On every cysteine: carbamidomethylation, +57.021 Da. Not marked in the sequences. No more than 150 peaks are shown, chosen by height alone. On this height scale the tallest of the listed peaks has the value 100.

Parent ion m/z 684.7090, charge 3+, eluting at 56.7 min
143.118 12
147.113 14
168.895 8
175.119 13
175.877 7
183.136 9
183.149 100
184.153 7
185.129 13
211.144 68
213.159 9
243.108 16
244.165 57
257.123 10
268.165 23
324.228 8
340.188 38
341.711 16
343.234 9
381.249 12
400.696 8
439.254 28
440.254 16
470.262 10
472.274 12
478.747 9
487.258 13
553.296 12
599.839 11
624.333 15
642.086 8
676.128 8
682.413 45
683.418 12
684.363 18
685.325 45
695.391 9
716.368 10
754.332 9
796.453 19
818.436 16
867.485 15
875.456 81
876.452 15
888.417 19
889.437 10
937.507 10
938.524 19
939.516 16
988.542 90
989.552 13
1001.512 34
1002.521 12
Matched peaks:
147.11: y1 +K
244.17: y2 +P
343.23: y3 +V
472.27: y4 +E
682.41: y6 +PI
341.71: y6++
796.45: y7 +N
867.49: y8 +A
938.52: y9 +A
470.26: b4
716.37: b6 +VM[Oxidation]
888.42: b8 +DG
1001.51: b9 +L
211.14: b2-NH3
937.51: b9-CH4SO
257.12: AAN internal
340.19: PIE internal
439.25: PIEV internal
440.25: PIEV internal M+1
683.42: y6 M+1
1002.52: b9 M+1
Sequence: VKNQVM[Oxidation]DGLLAANPIEVPK, probability 0.99
Mods: oxidation on M6 | Formula: C90H154N24O28S | Theoretical neutral mass: 2051.1085 Da | Matched intensity: 42% | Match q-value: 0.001 | Neutral mass: 2051.105 Da | Residues whose order the peaks leave open: V1-Q4, V5-M6, D7-G8, P14-I15

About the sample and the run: Proteins were subjected to digestion with trypsin. Which instrument and fragmentation? Q Exactive and HCD.